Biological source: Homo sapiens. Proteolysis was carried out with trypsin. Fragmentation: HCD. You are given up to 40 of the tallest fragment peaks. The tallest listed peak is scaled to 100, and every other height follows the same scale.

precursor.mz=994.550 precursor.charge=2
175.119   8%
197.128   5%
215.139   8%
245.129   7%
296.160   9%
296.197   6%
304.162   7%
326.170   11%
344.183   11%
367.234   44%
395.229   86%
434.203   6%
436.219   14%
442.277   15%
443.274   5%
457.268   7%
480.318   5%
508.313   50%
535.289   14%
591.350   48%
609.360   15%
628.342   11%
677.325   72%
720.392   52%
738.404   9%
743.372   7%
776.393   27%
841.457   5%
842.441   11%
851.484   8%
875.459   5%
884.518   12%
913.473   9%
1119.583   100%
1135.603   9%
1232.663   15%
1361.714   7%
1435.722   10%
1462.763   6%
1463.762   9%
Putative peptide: QLAVLTELPFVVPFEER via the M+1 peak (confidence 0.90)
Elemental formula: C94H147N21O26; Calculated monoisotopic mass: 1986.0826 Da; Precursor neutral mass: 1987.085 Da (M+1 peak)
Explained peaks: 1119.583 y9, 395.229 b4-NH3, 677.325 y5, 508.313 b5-NH3, 776.393 y6, 609.360 b6-NH3, 1232.663 y10, 326.170 int LTE-H2O, 344.183 int LTE, 296.160 b3-NH3, 1463.762 y12 13C, 738.404 b7-NH3, 851.484 b8-NH3, 215.139 int LT, 175.119 y1, 1361.714 y11, 304.162 y2, 457.268 int LTEL, 245.129 int PF, 1462.763 y12, 296.197 int VVP, 197.128 int VP, 875.459 y7